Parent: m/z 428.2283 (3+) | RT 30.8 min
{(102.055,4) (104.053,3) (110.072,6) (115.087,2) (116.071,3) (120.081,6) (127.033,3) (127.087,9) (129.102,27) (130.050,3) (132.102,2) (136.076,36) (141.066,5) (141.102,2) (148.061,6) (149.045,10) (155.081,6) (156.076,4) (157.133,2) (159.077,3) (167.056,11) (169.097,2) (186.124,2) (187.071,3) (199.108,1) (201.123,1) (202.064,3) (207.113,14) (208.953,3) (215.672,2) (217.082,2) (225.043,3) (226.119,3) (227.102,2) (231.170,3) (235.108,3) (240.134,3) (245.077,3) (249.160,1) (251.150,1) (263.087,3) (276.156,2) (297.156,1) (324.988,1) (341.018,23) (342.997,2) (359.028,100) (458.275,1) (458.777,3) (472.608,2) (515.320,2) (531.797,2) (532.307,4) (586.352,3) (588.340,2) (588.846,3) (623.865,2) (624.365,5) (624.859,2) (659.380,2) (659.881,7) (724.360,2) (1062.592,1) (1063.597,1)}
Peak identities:
ion	m/z
y2 +LV	231.17
b2 +AD	187.07
a2	159.08
immonium E	102.06
immonium M	104.05
immonium Y	136.08
Plausible peptides:
1. ADEM(+15.99)YLKGKLV [60%]

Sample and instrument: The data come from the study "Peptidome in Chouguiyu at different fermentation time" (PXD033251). The sample material stems from Siniperca chuatsi. Recorded for this sample: material: fermented fish (Chouguiyu); treatment: spontaneous fermentation; time: 8 days fermentation; extract: peptide extract (0.01 M HCl, ethanol deproteinised). Protease treatment was omitted before the peptides were measured. Measured on Q Exactive HF (HCD).